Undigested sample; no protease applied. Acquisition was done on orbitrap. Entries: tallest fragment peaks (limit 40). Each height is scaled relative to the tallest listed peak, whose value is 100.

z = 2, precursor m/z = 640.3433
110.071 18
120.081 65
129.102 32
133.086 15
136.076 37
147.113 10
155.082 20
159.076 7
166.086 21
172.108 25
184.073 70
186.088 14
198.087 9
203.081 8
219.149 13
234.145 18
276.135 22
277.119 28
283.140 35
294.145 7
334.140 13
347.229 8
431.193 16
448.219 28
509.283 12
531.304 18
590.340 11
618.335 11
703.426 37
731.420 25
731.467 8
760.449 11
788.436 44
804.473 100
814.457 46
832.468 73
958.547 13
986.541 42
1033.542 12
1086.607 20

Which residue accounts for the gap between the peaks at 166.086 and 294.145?
The gap equals 128.059 and corresponds to glutamine (Q), which has a residue mass of 128.059.

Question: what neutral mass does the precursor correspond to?
It is 1278.672 Da, since (m/z − 1.00728) × 2 gives that value.

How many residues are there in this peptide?
Number of residues: 11.

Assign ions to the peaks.
- 166.086: y1
- 294.145: y2
- 448.219: y4
- 1033.542: y9
- 531.304: b4
- 618.335: b5
- 731.420: b6
- 832.468: b7
- 986.541: b9
- 276.135: y2-H2O
- 277.119: y2-NH3
- 334.140: y3-NH3
- 431.193: y4-NH3
- 814.457: b7-H2O
- 219.149: a2
- 590.340: a5
- 703.426: a6
- 804.473: a7
- 958.547: a9
- 155.082: internal-PG
- 186.088: internal-GQ
- 283.140: internal-PGQ
- 120.081: F immonium

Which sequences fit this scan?
VFQRSLTPGQF - almost certain

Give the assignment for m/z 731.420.
The peak at m/z 731.420 is assigned to b6, which represents the first 6 residues (VFQRSL), charge 1+.

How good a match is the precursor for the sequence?
The computed m/z is 640.3433; the error is therefore 0.0 ppm.

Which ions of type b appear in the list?
b4, b5, b6, b7 and b9.